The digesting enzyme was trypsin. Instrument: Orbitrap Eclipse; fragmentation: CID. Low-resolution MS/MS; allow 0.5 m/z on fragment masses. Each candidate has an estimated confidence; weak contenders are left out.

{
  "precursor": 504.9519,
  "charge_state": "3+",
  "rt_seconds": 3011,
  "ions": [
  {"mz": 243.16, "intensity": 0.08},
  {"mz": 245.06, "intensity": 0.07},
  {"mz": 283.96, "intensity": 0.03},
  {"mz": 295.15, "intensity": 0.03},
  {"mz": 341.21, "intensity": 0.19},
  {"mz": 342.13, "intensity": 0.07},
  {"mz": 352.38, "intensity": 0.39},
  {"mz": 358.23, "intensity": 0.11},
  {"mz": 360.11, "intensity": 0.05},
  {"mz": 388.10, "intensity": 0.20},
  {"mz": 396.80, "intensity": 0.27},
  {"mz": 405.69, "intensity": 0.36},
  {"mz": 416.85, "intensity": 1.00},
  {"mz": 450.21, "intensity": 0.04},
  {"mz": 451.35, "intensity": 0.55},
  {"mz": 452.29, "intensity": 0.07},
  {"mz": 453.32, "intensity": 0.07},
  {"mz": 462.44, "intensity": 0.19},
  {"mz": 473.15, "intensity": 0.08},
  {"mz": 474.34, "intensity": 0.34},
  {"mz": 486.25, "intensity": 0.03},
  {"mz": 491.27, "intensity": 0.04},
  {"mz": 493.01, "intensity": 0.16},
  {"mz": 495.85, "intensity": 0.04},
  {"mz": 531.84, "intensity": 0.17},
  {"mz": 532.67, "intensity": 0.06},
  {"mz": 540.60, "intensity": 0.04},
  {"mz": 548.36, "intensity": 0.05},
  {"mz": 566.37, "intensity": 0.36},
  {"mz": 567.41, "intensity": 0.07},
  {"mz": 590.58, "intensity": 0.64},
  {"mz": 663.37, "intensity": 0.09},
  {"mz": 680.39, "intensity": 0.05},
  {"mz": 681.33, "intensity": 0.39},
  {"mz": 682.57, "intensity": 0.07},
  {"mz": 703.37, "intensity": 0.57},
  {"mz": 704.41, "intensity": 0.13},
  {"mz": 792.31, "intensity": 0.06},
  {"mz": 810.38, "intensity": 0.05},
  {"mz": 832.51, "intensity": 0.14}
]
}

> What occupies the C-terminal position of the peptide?
Lysine, K.

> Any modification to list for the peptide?
Yes, it has a TMTpro tag on the N-terminus and a TMTpro tag on K8.

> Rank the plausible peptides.
[TMTpro]-IGIDEDDK[TMTpro]
Match probability: 0.95
Alternative assignments: none found

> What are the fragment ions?
341.21 (y3++); 352.38 (b4++); 396.80 (y4-H2O++); 405.69 (y4++); 416.85 (b5++); 451.35 (y1); 452.29 (y1 isotope); 474.34 (b6++); 531.84 (b7++); 566.37 (y2); 567.41 (y2 isotope); 663.37 (y3-H2O); 681.33 (y3); 703.37 (b4); 704.41 (b4 isotope); 810.38 (y4); 832.51 (b5)